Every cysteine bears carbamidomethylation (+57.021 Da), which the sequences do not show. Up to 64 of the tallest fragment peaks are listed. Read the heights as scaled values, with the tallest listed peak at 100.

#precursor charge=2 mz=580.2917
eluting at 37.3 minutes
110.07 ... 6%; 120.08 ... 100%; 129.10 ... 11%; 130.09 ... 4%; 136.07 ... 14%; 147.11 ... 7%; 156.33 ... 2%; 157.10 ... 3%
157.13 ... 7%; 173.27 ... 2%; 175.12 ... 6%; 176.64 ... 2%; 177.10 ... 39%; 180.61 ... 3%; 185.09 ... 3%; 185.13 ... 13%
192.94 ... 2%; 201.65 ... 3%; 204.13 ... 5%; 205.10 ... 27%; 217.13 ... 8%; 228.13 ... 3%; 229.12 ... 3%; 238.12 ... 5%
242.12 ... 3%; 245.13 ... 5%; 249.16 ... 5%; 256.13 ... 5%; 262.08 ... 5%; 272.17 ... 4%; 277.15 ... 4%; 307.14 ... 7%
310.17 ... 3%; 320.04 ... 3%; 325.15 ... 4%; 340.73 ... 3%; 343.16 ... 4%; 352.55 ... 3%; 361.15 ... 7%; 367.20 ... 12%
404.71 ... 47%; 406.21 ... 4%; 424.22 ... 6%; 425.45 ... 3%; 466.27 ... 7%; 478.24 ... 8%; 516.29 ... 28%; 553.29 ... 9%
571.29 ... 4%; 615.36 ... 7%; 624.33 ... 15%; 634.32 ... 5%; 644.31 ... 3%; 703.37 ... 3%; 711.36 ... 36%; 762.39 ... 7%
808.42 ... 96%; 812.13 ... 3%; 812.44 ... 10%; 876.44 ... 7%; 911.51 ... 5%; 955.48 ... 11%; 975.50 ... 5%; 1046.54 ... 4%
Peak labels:
m/z 147.11: y1
m/z 310.17: y2
m/z 367.20: y3
m/z 466.27: y4
m/z 553.29: y5
m/z 277.15: y5(2+)
m/z 624.33: y6
m/z 711.36: y7
m/z 808.42: y8
m/z 404.71: y8(2+)
m/z 955.48: y9
m/z 478.24: y9(2+)
m/z 205.10: b2
m/z 129.10: y1-18
m/z 130.09: y1-17
m/z 177.10: a2
m/z 571.29: precursor-18(2+)
m/z 157.10: int. VG
m/z 185.09: int. PS
m/z 217.13: int. FP-28
m/z 238.12: int. PSA-18
m/z 245.13: int. FP
m/z 256.13: int. PSA
m/z 343.16: int. PSAS
m/z 120.08: imm. F
m/z 136.07: imm. Y
Peptide: GFFPSASVGYK 99%
Molecular formula: C56H78N12O15
Calculated monoisotopic mass: 1158.5710 Da
Mass error: -1.8 ppm
Explained intensity: 71%
Bond coverage: 9 of 10
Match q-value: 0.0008
Protein's organism: Flavobacterium johnsoniae
Observed mass: 1158.569 Da
Stretches of unproven order: G1-F2

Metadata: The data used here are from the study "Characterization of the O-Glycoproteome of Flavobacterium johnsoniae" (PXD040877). The origin of the sample is Flavobacterium johnsoniae UW101. Experimental condition: strain: UW101; extract: SDS-PAGE gel bands, trypsin digest. The digestion used trypsin. What were the spectra measured on? Orbitrap Fusion Lumos.